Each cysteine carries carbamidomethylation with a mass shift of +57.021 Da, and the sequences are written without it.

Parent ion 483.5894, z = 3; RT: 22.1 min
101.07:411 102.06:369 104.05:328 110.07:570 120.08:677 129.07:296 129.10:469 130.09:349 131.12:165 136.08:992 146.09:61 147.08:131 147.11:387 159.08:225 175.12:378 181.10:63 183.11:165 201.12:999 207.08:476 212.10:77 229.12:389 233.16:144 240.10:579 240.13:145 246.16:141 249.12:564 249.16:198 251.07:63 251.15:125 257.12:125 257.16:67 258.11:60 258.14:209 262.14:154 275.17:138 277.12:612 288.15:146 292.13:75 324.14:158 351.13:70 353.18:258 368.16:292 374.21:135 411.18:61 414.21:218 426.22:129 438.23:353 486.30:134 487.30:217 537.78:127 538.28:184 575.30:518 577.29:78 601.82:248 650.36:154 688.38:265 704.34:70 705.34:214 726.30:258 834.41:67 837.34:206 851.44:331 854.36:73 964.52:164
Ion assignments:
101.07: immonium Q
102.06: immonium E
110.07: immonium H
129.10: y1-H2O
130.09: y1-NH3
136.08: immonium Y
147.11: y1
201.12: a2
229.12: b2
257.16: y2-H2O
258.14: y2-NH3
275.17: y2
288.15: y4++
414.21: internal-YIH
426.22: y6++
438.23: y3
538.28: y8-NH3++
575.30: y4
688.38: y5
834.41: y6-NH3
851.44: y6
964.52: y7
Matches:
* VEQQLYIHYQK (confidence 0.99)
Chemical formula: C67H101N17O19
Monoisotopic mass: 1447.7460 Da
Error: +0.3 ppm
Intensity explained: 47%
Bond coverage: 8 of 10
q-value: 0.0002
Protein's organism: Myxococcus xanthus

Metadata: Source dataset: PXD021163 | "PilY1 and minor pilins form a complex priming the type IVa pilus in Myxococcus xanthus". This one is from Myxococcus xanthus DK 1622. Sample conditions: strain: DK1622 derivative. The digestion used trypsin. Mass spectrometer: Q Exactive.